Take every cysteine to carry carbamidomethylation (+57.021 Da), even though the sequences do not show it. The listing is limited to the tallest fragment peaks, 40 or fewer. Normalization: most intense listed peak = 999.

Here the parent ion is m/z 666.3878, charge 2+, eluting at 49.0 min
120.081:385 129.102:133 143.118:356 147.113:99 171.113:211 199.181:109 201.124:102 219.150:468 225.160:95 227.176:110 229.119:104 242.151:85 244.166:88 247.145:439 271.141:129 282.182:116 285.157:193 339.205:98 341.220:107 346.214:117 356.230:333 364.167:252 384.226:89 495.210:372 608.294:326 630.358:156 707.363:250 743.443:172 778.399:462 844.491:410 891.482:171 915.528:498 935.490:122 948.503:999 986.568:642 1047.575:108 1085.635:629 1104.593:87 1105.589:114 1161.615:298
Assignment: FVVAATLQDVIR
Reliability: 0.99
Modified residues: none; Theoretical neutral mass: 1330.7609 Da; Precursor mass error: +0.1 ppm; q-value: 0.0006; Protein's organism: Mus musculus; Measured neutral mass: 1330.761 Da
Peak assignments:
y5: 630.36
y6: 743.44
y7: 844.49
y8: 915.53
y9: 986.57
y10: 1085.64
b2: 247.15
b3: 346.21
a2: 219.15
int(VAA): 242.15
int(VVAA): 341.22
immonium F: 120.08

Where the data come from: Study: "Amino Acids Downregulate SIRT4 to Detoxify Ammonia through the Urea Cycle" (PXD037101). Sample source (organism): Mus musculus. The sample: material: liver; extract: carbamyl-lysine peptide immunoenrichment. Protease for the digest: trypsin. Instrument and fragmentation method: Orbitrap Fusion Lumos, HCD.